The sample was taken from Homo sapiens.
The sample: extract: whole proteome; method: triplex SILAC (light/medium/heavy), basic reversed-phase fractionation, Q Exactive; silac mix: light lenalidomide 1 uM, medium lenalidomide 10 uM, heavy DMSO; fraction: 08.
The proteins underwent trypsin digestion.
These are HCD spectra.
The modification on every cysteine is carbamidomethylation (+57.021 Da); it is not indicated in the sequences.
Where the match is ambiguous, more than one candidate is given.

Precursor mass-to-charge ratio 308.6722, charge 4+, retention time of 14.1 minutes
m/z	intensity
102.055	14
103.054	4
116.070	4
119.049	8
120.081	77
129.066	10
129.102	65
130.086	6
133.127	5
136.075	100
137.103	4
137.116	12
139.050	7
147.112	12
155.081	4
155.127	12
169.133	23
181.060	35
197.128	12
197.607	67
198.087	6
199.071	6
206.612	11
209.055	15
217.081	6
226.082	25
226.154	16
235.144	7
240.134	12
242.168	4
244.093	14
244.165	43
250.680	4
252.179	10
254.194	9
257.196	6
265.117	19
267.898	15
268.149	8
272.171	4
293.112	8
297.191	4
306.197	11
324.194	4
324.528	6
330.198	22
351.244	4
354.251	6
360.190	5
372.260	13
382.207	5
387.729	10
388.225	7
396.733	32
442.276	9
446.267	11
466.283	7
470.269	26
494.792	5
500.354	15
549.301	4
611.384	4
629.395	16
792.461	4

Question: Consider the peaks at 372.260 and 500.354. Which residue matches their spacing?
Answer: Between the peaks lies a gap of 128.094, matching lysine (K), for which the residue mass is 128.095.

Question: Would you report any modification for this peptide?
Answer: No, none.

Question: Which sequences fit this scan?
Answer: ENPVYEKKPK, 99%

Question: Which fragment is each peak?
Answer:
147.11	y1
244.17	y2
372.26	y3
500.35	y4
250.68	y4++
629.40	y5
792.46	y6
396.73	y6++
446.27	y7++
494.79	y8++
330.20	y8+++
244.09	b2
129.10	y1-H2O
130.09	y1-NH3
226.15	y2-H2O
354.25	y3-H2O
242.17	y4-NH3++
611.38	y5-H2O
306.20	y5-H2O++
387.73	y6-H2O++
226.08	b2-H2O
102.06	a1
360.19	PVY internal
549.30	YEKK internal
136.08	imm Y

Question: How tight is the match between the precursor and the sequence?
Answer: The computed m/z is 308.6725; the error is therefore -0.9 ppm.

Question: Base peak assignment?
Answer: The signal at m/z 136.075 is annotated imm Y: the immonium ion of tyrosine.